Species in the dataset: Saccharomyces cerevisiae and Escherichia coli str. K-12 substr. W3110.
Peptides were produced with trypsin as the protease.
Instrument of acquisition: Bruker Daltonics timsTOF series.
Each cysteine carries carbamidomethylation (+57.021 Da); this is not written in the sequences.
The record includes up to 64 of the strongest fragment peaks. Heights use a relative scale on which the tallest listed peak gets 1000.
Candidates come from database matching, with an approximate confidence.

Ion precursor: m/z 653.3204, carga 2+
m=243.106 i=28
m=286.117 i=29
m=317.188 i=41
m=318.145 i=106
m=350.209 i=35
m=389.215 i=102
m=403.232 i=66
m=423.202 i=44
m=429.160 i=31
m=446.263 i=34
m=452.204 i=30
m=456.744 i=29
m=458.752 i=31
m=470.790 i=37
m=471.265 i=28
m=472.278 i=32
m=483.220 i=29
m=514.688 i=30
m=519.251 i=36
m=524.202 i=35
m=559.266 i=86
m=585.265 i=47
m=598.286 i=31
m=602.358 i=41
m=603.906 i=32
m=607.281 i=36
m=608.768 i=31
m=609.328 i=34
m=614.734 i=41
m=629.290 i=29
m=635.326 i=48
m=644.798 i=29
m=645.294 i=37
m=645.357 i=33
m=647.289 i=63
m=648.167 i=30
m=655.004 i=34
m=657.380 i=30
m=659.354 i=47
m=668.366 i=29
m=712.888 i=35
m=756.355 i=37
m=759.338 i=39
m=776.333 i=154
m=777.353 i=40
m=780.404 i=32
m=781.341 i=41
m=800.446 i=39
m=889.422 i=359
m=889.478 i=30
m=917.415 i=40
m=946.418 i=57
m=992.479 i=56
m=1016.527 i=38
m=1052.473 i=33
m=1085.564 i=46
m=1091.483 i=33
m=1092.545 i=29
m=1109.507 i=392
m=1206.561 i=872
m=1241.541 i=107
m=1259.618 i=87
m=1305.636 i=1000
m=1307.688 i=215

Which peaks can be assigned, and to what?
243.106 → int(GAN)
318.145 → int(PGY)
389.215 → y4
629.290 → y6-18
644.798 → parent-17^2
645.294 → parent-17^2 13C
647.289 → y6
776.333 → y7
889.422 → y8
917.415 → b8
1052.473 → y9
1091.483 → y10-18
1109.507 → y10
1206.561 → y11

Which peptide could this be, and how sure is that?
VPGYLEEEGANK
Reliability: firm
Other candidates: none found

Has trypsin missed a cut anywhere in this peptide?
Count: 0.

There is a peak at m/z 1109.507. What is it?
m/z 1109.507 is assigned as y10, that is, the last 10 residues (GYLEEEGANK), charge 1+.

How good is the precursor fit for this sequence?
The error is +1.1 ppm, given a calculated m/z of 653.3197.

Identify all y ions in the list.
y4, y6, y7, y8, y9, y10 and y11.